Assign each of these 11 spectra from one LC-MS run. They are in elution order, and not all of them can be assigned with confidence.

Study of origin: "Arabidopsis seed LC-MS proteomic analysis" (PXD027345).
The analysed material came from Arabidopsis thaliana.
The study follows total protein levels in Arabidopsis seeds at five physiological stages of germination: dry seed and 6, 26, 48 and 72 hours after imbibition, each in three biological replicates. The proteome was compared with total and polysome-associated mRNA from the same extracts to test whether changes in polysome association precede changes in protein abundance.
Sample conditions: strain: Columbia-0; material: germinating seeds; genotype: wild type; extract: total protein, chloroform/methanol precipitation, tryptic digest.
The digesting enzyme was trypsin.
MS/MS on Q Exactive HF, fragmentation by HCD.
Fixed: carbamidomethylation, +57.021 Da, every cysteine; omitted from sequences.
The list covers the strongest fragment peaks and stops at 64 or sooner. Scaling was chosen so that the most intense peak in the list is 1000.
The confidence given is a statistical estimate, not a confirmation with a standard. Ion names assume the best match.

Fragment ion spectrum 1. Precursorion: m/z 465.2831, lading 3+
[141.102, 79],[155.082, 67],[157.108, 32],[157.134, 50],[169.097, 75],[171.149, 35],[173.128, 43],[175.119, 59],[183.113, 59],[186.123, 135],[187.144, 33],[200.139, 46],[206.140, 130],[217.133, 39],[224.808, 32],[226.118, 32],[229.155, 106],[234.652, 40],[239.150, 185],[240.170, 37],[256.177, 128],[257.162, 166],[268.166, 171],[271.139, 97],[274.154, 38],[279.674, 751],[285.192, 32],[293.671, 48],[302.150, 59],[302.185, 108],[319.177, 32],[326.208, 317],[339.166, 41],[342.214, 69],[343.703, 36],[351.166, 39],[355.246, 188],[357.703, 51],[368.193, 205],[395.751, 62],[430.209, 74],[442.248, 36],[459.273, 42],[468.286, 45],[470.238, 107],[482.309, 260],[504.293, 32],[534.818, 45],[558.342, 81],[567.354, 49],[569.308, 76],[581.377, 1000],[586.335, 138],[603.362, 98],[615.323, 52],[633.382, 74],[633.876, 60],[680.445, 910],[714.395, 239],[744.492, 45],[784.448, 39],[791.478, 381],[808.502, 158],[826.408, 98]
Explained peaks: none made
Top hit: unknown

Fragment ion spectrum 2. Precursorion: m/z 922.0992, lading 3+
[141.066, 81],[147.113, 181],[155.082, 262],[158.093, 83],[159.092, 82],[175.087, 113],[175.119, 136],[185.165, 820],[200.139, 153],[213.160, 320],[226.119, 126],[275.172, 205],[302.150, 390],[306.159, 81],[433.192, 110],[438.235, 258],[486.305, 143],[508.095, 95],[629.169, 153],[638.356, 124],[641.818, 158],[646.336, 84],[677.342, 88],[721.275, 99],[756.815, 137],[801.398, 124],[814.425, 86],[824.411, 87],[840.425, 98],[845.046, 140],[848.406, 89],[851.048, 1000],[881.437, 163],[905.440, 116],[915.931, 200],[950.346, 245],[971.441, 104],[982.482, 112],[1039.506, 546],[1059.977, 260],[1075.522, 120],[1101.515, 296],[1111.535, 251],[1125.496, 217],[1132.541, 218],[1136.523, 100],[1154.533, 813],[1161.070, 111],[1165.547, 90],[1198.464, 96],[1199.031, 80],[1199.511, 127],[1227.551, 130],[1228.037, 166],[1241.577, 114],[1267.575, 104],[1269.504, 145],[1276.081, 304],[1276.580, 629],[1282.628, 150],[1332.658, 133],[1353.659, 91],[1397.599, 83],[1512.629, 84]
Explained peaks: y25+++ at 851.048, a2+ at 185.165, y12+ at 1154.533, y11+ at 1039.506, internal PGF at 302.150, b2+ at 213.160, internal PG at 155.082, y21++ at 1059.977, y4+ at 438.235, y22++ at 1125.496, y3+ at 275.172, y19++ at 915.931, y1+ at 147.113, y9+ at 881.437, y13++ at 641.818, y2-H2O+ at 200.139, y13+ at 1282.628, y16++ at 801.398, y6+ at 638.356, y10+ at 982.482, internal PGFM at 433.192, y20-NH3++ at 971.441, y12-H2O+ at 1136.523, internal PGFMCQ at 721.275, y14+ at 1353.659, y14++ at 677.342, y8+ at 824.411, y23++ at 1199.031
Top hit: VIPGFMCQGGDFTAKN(+0.98)GTGGESIYGAK at M+1 [0.90]
Modifications: deamidation on N16; Residues the ladder does not order: V1-I2, P3-G4, C7-Q8, G9-D11, F12-T13, G20-E21, S22-I23, G25-A26

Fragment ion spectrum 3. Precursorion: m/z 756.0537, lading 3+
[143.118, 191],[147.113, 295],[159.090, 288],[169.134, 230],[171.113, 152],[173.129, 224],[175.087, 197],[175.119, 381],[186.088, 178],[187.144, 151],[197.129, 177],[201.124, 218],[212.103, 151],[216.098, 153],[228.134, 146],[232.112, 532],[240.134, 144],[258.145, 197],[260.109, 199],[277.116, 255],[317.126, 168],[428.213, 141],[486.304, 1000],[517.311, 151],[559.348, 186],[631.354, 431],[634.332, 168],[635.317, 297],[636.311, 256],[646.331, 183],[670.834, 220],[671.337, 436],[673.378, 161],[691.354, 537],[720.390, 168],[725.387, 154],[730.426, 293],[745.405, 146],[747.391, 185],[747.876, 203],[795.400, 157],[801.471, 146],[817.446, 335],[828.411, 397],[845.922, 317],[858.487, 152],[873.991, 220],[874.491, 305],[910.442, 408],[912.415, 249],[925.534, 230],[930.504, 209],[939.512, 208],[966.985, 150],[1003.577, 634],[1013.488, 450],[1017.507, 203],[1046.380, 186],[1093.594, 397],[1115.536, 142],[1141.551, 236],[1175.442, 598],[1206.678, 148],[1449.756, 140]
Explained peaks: y9+ at 1093.594, y14++ at 817.446, y15++ isotope at 874.491, y1+ at 147.113, y15++ at 873.991, y16-H2O++ at 930.504, y16++ at 939.512, y5+ at 559.348, y12++ at 725.387, y10+ at 1206.678, y12+ at 1449.756
Top hit: SN(+0.98)GQMLAINEIYEKNPTTIK at M+1 [0.85]
Modifications: deamidation on N2; Residues the ladder does not order: S1-Q4, A7-I8, N9-E10, Y12-N15, P16-I19

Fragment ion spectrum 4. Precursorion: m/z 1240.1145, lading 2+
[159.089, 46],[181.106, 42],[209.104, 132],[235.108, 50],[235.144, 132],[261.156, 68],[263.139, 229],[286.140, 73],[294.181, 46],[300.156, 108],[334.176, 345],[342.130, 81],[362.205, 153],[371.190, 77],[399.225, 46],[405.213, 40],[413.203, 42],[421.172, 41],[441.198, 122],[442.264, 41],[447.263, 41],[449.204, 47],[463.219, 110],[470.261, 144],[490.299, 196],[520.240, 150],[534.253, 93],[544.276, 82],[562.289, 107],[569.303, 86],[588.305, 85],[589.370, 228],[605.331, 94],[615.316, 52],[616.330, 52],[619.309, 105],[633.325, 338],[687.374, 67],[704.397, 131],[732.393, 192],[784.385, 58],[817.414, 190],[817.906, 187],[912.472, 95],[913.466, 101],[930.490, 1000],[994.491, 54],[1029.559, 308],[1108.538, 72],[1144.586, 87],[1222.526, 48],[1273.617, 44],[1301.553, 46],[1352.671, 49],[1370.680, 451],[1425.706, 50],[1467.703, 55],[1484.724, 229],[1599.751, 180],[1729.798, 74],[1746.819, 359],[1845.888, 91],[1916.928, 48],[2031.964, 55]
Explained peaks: y8+ at 930.490, y12+ at 1370.680, y15+ at 1746.819, b3+ at 334.176, b6+ at 633.325, y9+ at 1029.559, b2+ at 263.139, y13+ at 1484.724, y5+ at 589.370, y4+ at 490.299, b7+ at 732.393, y14+ at 1599.751, y3+ at 362.205, a2+ at 235.144, y6+ at 704.397, internal PEDV at 441.198, internal YALD at 463.219, internal ALD at 300.156, b5+ at 562.289, y8-NH3+ at 913.466, y8-H2O+ at 912.472, a6+ at 605.331, y16+ at 1845.888, y10+ at 1144.586, b5-H2O+ at 544.276, internal PED at 342.130, internal ALDA at 371.190, y15-NH3+ at 1729.798, internal DAV at 286.140, b10+ at 1108.538, y2+ at 261.156, y6-NH3+ at 687.374, y18+ at 2031.964, y13-NH3+ at 1467.703, b9+ at 994.491, b6-H2O+ at 615.316, internal YA at 235.108, y12-H2O+ at 1352.671, y17+ at 1916.928, internal LDAV at 399.225, b4+ at 447.263
Top hit: VYALDAVFDNPEDVPEDVKTNK at M+1 [0.99]
Modifications: none; Residues the ladder does not order: V1-Y2, P11-E12, P15-E16, N21-K22

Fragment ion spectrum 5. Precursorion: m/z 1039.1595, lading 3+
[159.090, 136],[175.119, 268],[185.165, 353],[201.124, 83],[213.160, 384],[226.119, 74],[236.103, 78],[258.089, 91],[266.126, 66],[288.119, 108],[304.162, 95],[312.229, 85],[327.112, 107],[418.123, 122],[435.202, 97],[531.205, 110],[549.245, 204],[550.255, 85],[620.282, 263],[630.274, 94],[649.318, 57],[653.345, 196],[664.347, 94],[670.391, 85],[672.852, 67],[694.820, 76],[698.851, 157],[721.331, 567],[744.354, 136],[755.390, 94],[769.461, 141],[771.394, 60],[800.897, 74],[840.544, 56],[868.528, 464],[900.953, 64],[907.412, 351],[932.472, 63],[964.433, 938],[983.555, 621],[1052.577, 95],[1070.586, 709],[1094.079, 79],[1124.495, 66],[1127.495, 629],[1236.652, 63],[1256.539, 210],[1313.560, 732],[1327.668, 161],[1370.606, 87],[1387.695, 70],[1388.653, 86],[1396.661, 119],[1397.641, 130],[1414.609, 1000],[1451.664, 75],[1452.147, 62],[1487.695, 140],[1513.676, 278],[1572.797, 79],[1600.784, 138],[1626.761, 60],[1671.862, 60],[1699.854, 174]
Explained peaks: y12+ at 1414.609, y8+ at 964.433, y11+ at 1313.560, b10+ at 1070.586, y9+ at 1127.495, b9+ at 983.555, y6+ at 721.331, b8+ at 868.528, b2+ at 213.160, a2+ at 185.165, y7+ at 907.412, y13+ at 1513.676, y1+ at 175.119, y5+ at 620.282, y10+ at 1256.539, y4+ at 549.245, b15+ at 1699.854, b12+ at 1327.668, b7+ at 769.461, b13+ at 1487.695, b14+ at 1600.784, b13++ at 744.354, Imm-W at 159.090, internal PCC at 418.123, internal PCCL at 531.205, internal TGE at 288.119, y3+ at 435.202, b10-H2O+ at 1052.577, y2+ at 304.162, internal PCCLV at 630.274, internal PC at 258.089, b3+ at 312.229, b6+ at 670.391, internal VT at 201.124, a14+ at 1572.797, b14++ at 800.897, b16++ at 900.953, y14+ at 1626.761, a15+ at 1671.862
Top hit: VIVSDRVVDSPCCLVTGEYGWTANMER at M+2 [0.99]
Modifications: only the fixed ones; Residues the ladder does not order: V1-I2, S4-R6, P11-C12

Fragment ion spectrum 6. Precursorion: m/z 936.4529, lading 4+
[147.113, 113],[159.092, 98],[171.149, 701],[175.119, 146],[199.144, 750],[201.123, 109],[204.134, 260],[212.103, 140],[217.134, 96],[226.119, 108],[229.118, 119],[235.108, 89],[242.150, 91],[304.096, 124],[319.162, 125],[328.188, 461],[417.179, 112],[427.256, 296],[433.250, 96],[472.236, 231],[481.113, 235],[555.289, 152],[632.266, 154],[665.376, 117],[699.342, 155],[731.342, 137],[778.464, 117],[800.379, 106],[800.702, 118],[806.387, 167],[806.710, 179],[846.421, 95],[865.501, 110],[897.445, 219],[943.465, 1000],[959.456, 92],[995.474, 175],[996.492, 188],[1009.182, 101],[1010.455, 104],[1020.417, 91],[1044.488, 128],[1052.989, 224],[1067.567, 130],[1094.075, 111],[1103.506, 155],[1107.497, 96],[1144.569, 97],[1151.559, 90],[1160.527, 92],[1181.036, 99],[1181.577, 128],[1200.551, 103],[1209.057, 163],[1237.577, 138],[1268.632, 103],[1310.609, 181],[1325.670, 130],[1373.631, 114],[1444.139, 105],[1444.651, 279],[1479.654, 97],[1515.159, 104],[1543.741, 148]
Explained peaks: y2+ at 204.134, y18++ at 1052.989, y11+ at 1310.609, y17++ at 995.474, y21+++ at 806.387, y21++ at 1209.057, y19++ at 1103.506, y22++ at 1237.577, b14+ at 1325.670, b11+ at 1067.567, y18-NH3++ at 1044.488, y3+ at 319.162, b7+ at 665.376, b8+ at 778.464, y25++ at 1373.631, y1+ at 147.113, b9+ at 865.501, b13+ at 1268.632, y21-NH3++ at 1200.551, Imm-W at 159.092, b9++ at 433.250, y20++ at 1160.527, internal AGI at 242.150
Top hit: KHTGAGILSMANSGPNTN(+0.98)GSQFFICTDKTSWLDGK at M+1 [0.90]
Modifications: deamidation on N18; Residues the ladder does not order: K1-I7, N12-S13, G19-I24, C25-L32

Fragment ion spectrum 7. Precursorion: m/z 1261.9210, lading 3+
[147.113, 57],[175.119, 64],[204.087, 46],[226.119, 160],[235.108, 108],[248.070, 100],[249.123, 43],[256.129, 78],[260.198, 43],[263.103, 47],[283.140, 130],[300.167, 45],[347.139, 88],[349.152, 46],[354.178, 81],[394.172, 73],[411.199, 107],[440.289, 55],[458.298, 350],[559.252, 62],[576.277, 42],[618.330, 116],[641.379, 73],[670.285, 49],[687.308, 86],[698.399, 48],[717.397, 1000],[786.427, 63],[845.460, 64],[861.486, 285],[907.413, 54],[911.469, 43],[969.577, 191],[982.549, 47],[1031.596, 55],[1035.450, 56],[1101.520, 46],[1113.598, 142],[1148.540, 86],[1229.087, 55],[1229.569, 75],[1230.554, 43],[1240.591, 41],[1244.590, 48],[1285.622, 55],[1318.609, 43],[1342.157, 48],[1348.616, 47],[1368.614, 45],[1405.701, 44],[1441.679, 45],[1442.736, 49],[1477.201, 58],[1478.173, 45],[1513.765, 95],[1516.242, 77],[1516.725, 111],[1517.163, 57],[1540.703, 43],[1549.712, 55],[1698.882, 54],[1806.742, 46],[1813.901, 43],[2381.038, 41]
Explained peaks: y9+ at 969.577, b2+ at 248.070, y14+ at 1513.765, b3+ at 347.139, y1+ at 175.119, y27++ at 1477.201, y16+ at 1698.882, y24++ at 1348.616, y26++ at 1441.679, y17+ at 1813.901
Top hit: SCVVDGNVASVMCSYNQVN(+0.98)GKPTCADPDLLSGVIR [0.85]
Modifications: deamidation on N19; Precursor error: +1.0 ppm; Residues the ladder does not order: S1-C2, V4-V8, S10-V11, M12-V18, G20-K21, P22-D26, P27-I34

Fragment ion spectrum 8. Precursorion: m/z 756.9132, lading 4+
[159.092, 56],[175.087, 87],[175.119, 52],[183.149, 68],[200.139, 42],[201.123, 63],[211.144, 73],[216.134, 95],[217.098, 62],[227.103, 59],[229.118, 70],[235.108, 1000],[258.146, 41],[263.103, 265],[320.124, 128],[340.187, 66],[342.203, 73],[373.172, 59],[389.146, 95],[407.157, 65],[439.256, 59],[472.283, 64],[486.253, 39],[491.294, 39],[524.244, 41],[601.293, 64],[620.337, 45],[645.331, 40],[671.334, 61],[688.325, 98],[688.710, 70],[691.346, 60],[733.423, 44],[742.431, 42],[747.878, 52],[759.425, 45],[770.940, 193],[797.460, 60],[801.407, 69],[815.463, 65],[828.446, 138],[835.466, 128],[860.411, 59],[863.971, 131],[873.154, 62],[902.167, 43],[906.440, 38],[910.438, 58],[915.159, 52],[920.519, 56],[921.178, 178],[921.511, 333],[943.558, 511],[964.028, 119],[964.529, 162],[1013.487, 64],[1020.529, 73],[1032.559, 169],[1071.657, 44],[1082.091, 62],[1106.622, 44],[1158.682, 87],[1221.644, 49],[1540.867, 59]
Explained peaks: a2+ at 235.108, y8+ at 943.558, y26+++ isotope at 921.511, b2+ at 263.103, y14++ at 770.940, y26+++ at 921.178, y19++ at 1032.559, y18++ isotope at 964.529, y15++ at 828.446, y16++ at 863.971, b3+ at 320.124, y23+++ at 835.466, y18++ at 964.028, internal SK at 216.134, b4-H2O+ at 389.146, y10+ at 1158.682, internal IDI at 342.203, internal PL at 211.144, y19+++ at 688.710, internal ID at 229.118, internal PL-CO at 183.149, b4+ at 407.157, y8++ at 472.283, internal SI at 201.123, y20++ at 1082.091, y24+++ at 873.154, internal PE at 227.103, internal GSID at 373.172, y14+ at 1540.867, y17++ at 920.519, y5+ at 620.337, y21+++ at 759.425, y9+ at 1071.657, y6+ at 733.423, y25+++ at 902.167, y13++ at 742.431, internal GSI at 258.146, y4+ at 491.294
Top hit: DFGSIDILVHSLAN(+0.98)GPEVSKPLLETSRK at M+1 [0.90]
Modifications: deamidation on N14; Residues the ladder does not order: D1-F2, D6-I7, P16-V18, P21-L22, T25-K28

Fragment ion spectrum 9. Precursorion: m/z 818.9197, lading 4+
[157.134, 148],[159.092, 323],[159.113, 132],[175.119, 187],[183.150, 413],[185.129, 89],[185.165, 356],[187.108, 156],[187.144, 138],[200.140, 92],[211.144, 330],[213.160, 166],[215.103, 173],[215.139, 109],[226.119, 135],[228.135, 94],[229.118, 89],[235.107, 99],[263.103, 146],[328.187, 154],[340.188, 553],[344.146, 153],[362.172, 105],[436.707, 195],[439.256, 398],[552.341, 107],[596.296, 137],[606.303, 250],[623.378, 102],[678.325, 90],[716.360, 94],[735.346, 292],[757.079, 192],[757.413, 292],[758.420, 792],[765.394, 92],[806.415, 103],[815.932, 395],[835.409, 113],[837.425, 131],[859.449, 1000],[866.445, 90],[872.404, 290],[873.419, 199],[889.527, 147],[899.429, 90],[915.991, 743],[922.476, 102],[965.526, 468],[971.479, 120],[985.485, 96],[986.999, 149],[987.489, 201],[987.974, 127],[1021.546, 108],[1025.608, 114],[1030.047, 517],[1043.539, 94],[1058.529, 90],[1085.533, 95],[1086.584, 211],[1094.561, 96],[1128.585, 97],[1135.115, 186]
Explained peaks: y6+ at 735.346, y7+ at 872.404, y5+ at 606.303, y7++ at 436.707, y1+ at 175.119, b2+ at 215.103, a2+ at 187.108, b3+ at 344.146, y17++ at 986.999, y14++ at 837.425, y24+++ at 922.476, y8+ at 985.485, b9+ at 1085.533, y18++ at 1043.539, y12++ at 716.360
Top hit: VDEYITHNLTLGEINKAFDLLHEGTCLR at M+1 [0.95]
Modifications: only the fixed ones; Residues the ladder does not order: V1-D2, I5-L9, G12-I14, N15-K16, A17-L20, G24-L27

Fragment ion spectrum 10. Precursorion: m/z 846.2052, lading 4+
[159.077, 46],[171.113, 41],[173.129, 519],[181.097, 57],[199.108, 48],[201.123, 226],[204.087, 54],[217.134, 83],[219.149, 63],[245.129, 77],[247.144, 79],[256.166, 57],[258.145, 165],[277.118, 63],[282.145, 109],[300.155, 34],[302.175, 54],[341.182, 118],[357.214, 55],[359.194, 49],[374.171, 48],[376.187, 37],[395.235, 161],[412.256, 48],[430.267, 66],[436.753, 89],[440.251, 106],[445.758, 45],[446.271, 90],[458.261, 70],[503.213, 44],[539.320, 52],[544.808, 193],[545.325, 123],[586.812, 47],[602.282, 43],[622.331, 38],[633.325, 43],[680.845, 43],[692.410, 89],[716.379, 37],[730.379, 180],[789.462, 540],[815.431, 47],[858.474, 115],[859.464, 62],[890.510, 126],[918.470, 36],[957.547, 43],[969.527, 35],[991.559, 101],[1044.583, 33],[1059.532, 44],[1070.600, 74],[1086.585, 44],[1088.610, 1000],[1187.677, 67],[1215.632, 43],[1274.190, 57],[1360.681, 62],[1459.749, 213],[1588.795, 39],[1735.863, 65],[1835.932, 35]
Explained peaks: y10+ at 1088.610, y7+ at 789.462, a2+ at 173.129, b2+ at 201.123, y10++ at 544.808, internal PFEEVK at 730.379, internal KE at 258.145, y7++ at 395.235, y8+ at 890.510, b4-H2O+ at 341.182, internal PTT-H2O at 282.145, b5-H2O+ at 440.251, y9+ at 991.559, y4+ at 446.271, y6+ at 692.410, y8-H2O++ at 436.753, internal PF-CO at 217.134, internal VF at 247.144, internal PF at 245.129, y10-H2O+ at 1070.600, b5+ at 458.261, y11+ at 1187.677, a5+ at 430.267, internal FE at 277.118, internal VF-CO at 219.149, internal GVV at 256.166, y22++ at 1274.190, internal PT-H2O at 181.097, internal EVK at 357.214, b6-H2O+ at 539.320, b4+ at 359.194, internal PT at 199.108, internal FEP at 374.171, b8-H2O+ at 815.431, internal TG at 159.077, y8++ at 445.758, internal EPFE at 503.213, internal PFEEV at 602.282, internal PT-CO at 171.113, internal VFE at 376.187, internal PTT at 300.155
Top hit: SLTGVVFEPFEEVKKEMELVPTTPFVSLAR at M+2 [0.90]
Modifications: none; Residues the ladder does not order: S1-L2, T3-G4, V6-E8, P9-L19, F25-V26, S27-R30

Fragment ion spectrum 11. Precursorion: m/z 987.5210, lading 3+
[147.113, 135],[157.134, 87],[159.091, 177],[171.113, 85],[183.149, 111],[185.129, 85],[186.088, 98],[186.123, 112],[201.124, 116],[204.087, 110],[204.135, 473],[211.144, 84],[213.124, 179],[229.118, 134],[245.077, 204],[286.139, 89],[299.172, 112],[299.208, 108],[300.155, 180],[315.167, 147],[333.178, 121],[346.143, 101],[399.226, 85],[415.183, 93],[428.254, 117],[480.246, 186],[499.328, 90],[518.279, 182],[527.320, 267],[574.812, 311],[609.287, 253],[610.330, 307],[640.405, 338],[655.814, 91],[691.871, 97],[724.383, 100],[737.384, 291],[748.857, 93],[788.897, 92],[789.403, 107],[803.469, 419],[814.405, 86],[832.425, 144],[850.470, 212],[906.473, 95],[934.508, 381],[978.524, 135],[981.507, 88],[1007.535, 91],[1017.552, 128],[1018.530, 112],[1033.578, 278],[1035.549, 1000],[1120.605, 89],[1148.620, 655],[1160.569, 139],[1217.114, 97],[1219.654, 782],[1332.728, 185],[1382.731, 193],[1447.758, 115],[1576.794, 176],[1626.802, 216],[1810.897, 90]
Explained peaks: y9+ at 1035.549, b11+ at 1219.654, y2+ at 204.135, b7+ at 803.469, b8+ at 934.508, b6+ at 640.405, b10++ at 574.812, b11++ at 610.330, y6+ at 737.384, b9+ at 1033.578, b5+ at 527.320, y5+ at 609.287, y14+ at 1626.802, y7+ at 850.470, internal DE at 245.077, y12+ at 1382.731, y4+ at 480.246, b12+ at 1332.728, y9++ at 518.279, internal GIE at 300.155, b14+ at 1576.794, y3-H2O+ at 315.167, y1+ at 147.113, y8+ at 978.524, internal EV at 229.118, y3+ at 333.178, b4+ at 428.254, internal EV-CO at 201.124, b13+ at 1447.758, b2+ at 186.123, y9-NH3+ at 1018.530, internal IGQ at 299.172, b3+ at 299.208, b14++ isotope at 789.403, internal MVD at 346.143, b13++ at 724.383, internal GQ at 186.088, y12++ at 691.871, internal DAID at 415.183, b14++ at 788.897, b16+ at 1810.897, a5+ at 499.328, internal VDA at 286.139, internal AI-CO at 157.134, internal AI at 185.129, internal GI at 171.113, internal GIEV at 399.226
Top hit: KGIEVLYMVDAIDEYAIGQLKEFEGK at M+2 [0.99]
Modifications: none; Residues the ladder does not order: K1-G2, Y15-A16